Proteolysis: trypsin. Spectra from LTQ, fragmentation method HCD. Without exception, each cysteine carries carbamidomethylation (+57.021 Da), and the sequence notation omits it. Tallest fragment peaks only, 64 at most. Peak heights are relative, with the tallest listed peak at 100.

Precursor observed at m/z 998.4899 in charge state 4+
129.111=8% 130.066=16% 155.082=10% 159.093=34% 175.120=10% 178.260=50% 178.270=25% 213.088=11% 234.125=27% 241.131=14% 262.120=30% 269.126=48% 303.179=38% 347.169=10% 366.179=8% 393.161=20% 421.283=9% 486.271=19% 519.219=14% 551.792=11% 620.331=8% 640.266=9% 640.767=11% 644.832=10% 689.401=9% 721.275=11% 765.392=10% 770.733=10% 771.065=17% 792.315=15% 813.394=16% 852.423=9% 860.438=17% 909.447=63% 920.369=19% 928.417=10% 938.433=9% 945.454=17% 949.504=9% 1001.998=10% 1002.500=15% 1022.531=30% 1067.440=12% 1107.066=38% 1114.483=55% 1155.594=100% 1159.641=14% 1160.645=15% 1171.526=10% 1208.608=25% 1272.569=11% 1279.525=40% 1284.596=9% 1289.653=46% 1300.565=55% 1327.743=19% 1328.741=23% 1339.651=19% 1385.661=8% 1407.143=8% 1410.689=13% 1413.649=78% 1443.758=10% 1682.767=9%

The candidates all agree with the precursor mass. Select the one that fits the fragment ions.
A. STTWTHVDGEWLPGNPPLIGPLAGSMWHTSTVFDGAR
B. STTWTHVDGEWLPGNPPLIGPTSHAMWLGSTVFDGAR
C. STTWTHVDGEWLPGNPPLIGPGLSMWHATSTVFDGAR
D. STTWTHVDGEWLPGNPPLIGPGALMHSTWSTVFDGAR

Answer: B (STTWTHVDGEWLPGNPPLIGPTSHAMWLGSTVFDGAR).

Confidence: 99%
Assignments:
| m/z | ion |
|---|---|
| 155.082 | int(PG) |
| 159.093 | Imm-W |
| 175.120 | y1+ |
| 269.126 | int(PGN) |
| 303.179 | y3+ |
| 366.179 | int(PGNP) |
| 421.283 | int(PPLI) |
| 765.392 | y7+ |
| 770.733 | y22+++ |
| 771.065 | y22+++ isotope |
| 813.394 | b7+ |
| 852.423 | y8+ |
| 909.447 | y9+ |
| 928.417 | b8+ |
| 938.433 | b17++ |
| 945.454 | y18++ |
| 1001.998 | y19++ |
| 1002.500 | y19++ isotope |
| 1022.531 | y10+ |
| 1107.066 | y21++ |
| 1114.483 | b10+ |
| 1155.594 | y22++ |
| 1208.608 | y11+ |
| 1272.569 | a11+ |
| 1289.653 | y25++ |
| 1300.565 | b11+ |
| 1339.651 | y12+ |
| 1385.661 | a12+ |
| 1410.689 | y13+ |
| 1413.649 | b12+ |